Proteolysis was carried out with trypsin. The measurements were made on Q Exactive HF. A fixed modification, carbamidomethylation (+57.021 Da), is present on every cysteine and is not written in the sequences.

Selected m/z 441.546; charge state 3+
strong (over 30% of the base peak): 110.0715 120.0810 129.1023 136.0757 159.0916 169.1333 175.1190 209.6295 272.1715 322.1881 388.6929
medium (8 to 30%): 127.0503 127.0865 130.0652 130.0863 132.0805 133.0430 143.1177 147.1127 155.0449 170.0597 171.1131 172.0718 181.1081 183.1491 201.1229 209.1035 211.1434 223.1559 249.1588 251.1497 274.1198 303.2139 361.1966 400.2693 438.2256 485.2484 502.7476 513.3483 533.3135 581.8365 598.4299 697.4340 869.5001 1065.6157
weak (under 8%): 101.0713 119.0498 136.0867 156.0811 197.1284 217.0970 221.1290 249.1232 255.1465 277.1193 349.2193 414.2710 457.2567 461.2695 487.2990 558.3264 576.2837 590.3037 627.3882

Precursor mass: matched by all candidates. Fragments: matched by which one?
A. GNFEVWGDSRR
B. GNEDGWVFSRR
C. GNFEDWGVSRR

A: GNFEVWGDSRR. In terms of matched b and y ions, the counts are 8 for A, 4 for B and 6 for C.

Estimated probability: 0.99
Matched peaks:
F immonium 120.0810
b2-17 155.0449
W immonium 159.0916
b2 172.0718
y1 175.1190
y3^2+ 209.6295
y6^2+ 388.6929
y7^2+ 438.2256
y8^2+ 502.7476
y9^2+ 576.2837
y5 590.3037